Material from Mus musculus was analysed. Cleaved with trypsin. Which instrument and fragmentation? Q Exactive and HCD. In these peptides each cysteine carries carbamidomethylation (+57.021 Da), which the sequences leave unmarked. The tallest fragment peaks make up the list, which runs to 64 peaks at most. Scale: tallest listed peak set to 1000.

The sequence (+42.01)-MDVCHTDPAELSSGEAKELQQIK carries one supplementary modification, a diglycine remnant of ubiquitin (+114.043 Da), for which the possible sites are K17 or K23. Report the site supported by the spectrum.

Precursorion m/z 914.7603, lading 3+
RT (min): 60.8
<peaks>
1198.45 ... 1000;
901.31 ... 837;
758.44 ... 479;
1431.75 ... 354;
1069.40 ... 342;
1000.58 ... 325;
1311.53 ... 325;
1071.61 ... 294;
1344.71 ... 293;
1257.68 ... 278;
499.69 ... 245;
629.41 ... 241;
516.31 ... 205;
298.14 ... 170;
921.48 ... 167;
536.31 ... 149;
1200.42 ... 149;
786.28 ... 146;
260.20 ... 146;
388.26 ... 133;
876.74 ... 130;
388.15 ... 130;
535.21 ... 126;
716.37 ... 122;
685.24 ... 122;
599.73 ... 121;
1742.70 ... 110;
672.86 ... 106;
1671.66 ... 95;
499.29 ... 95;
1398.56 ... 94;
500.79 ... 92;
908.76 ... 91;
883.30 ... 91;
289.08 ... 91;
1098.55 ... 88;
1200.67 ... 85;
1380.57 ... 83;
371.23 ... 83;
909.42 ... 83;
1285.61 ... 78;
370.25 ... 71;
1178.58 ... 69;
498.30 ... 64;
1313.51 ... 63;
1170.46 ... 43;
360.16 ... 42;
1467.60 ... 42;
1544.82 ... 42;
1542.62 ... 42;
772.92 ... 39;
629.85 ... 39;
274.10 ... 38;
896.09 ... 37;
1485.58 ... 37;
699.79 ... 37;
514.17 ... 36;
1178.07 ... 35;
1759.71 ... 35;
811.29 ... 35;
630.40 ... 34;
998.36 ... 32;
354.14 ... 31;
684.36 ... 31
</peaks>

The modification sits at K17, so the peptide is (+42.01)-MDVCHTDPAELSSGEAK(+114.04)ELQQIK. What is seen for y2 at 260.20, y4 at 516.31 and y6 at 758.44 fits K17 and does not fit K23.

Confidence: almost certain
Matched peaks:
260.20,y2
274.10,SGE internal
289.08,b2
298.14,PAE internal
354.14,HTD internal
360.16,a3
370.25,y3-H2O
371.23,y3-NH3
388.15,b3
388.26,y3
498.30,y4-H2O
499.29,y4-NH3
499.69,b8++
500.79,y7++
514.17,CHTD internal
516.31,y4
535.21,b9++
536.31,y8++
599.73,b10++
672.86,y11++
685.24,b5
699.79,b12++
716.37,y12++
758.44,y6
772.92,y13++
786.28,b6
883.30,b7-H2O
901.31,b7
908.76,precursor-H2O+++
921.48,y16++
998.36,b8
1000.58,y7
1069.40,b9
1071.61,y8
1178.07,y20++
1178.58,y20++ isotope
1198.45,b10
1200.67,y9
1257.68,y10
1311.53,b11
1344.71,y11
1380.57,b12-H2O
1398.56,b12
1431.75,y12
1467.60,b13-H2O
1485.58,b13
1542.62,b14
1544.82,y13
1671.66,b15
1742.70,b16